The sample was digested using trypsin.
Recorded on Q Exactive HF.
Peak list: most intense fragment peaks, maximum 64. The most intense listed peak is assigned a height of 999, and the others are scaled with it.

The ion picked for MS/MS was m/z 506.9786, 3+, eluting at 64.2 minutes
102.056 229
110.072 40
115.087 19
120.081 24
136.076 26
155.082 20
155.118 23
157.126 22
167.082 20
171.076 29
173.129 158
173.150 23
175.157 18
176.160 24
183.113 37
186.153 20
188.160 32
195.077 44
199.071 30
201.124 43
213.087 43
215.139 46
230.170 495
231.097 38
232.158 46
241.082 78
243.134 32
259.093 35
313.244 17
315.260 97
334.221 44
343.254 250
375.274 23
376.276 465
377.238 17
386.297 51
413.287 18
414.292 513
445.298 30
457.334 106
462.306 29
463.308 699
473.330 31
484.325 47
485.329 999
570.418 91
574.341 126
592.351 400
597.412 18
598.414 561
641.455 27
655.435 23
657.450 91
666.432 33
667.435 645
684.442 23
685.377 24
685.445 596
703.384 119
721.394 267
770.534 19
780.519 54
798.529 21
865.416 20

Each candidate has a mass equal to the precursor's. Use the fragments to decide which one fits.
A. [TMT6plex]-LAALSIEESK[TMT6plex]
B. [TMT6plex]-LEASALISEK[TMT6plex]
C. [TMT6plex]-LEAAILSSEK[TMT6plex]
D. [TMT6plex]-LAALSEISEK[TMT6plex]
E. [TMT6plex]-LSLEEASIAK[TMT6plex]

Result: A, [TMT6plex]-LAALSIEESK[TMT6plex].

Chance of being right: 0.99
Peak labels: {"102.056": "imm(E)", "173.129": "int(LS-CO)", "183.113": "int(LS-H2O)", "201.124": "int(LS)", "215.139": "int(IE-CO)", "230.170": "tag ion", "231.097": "int(EE-CO)", "232.158": "y2++", "241.082": "int(EE-H2O)", "243.134": "int(IE)", "259.093": "int(EE)", "315.260": "a1", "343.254": "b1", "376.276": "y1", "386.297": "a2", "414.292": "b2", "445.298": "y2-H2O", "457.334": "a3", "463.308": "y2", "485.329": "b3", "570.418": "a4", "574.341": "y3-H2O", "592.351": "y3", "598.414": "b4", "657.450": "a5", "667.435": "b5-H2O", "685.445": "b5", "703.384": "y4-H2O", "721.394": "y4", "770.534": "a6", "780.519": "b6-H2O", "798.529": "b6"}